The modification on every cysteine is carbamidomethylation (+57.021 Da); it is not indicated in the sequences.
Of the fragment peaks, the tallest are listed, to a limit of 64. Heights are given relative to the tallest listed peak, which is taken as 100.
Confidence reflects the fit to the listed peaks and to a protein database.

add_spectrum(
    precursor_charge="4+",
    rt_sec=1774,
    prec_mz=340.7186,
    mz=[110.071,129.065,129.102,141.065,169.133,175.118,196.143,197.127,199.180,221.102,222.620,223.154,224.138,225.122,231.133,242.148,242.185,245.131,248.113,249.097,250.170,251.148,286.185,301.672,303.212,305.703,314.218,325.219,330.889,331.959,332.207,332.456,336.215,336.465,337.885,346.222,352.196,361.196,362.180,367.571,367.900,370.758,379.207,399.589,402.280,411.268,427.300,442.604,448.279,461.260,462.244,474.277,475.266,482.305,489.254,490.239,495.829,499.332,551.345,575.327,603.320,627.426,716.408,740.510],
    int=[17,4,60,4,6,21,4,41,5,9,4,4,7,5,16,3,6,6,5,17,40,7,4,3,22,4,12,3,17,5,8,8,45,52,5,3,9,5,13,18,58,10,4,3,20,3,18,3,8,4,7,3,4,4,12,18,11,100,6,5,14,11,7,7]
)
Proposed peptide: QLQHLLKPVKR
Confidence: 99%
Modifications: none | Monoisotopic mass: 1358.8510 Da | Precursor mass error: -4.2 ppm | Intensity explained: 67% | Protein's organism: Homo sapiens | Precursor neutral mass: 1358.845 Da | Residues the ladder does not order: none
Peak identities:
499.332,y4
336.465,parent-NH3^4
336.215,parent-H2O^4
197.127,internal PV
250.170,y4^2
303.212,y2
175.118,y1
402.280,y3
490.239,b4-NH3
427.300,y7^2
110.071,immonium H
330.889,y8^3
603.320,b5-NH3
314.218,y5^2
489.254,b4-H2O
495.829,y8^2
627.426,y5
370.758,y6^2
352.196,b3-H2O
716.408,b6-NH3
740.510,y6
251.148,internal HL
224.138,b2-H2O
551.345,y9-NH3^2
169.133,internal PV-CO
242.185,internal LK
245.131,b4-H2O^2
225.122,b2-NH3
482.305,y4-NH3
379.207,internal LQH
223.154,internal HL-CO
305.703,y5-NH3^2
286.185,y2-NH3
411.268,y10^3
325.219,internal KPV
301.672,b5-H2O^2
242.148,b2

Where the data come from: Sample species: Homo sapiens. Protease used: trypsin. Tandem mass spectra were obtained by HCD.